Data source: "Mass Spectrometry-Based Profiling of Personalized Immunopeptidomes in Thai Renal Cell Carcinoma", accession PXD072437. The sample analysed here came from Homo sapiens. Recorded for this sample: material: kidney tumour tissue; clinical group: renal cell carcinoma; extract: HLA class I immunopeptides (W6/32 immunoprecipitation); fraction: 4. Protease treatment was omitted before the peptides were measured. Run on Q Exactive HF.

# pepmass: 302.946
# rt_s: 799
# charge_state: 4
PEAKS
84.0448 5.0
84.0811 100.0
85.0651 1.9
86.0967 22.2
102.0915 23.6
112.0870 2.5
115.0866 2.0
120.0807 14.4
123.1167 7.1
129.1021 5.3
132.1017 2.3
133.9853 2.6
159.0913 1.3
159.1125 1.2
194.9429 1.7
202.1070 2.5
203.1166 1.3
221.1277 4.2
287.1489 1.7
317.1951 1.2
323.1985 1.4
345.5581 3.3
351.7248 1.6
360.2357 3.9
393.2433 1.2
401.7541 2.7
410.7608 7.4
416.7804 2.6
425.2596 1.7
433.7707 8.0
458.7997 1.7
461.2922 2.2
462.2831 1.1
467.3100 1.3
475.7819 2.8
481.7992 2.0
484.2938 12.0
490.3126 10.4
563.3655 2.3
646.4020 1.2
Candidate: KTFRIKRFL (98%)
Mods: none | Theoretical neutral mass: 1207.7553 Da | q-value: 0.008 | Precursor neutral mass: 1207.755 Da | Residues whose order the peaks leave open: K1-T2, R4-I5, K6-F8
Interpreted peaks:
m/z 84.08: immonium K-NH3
m/z 86.10: immonium L/I
m/z 112.09: immonium R-NH3
m/z 120.08: immonium F
m/z 132.10: y1
m/z 416.78: y6^2+
m/z 481.80: y7-NH3^2+
m/z 490.31: y7^2+
m/z 563.37: y4
m/z 646.40: b5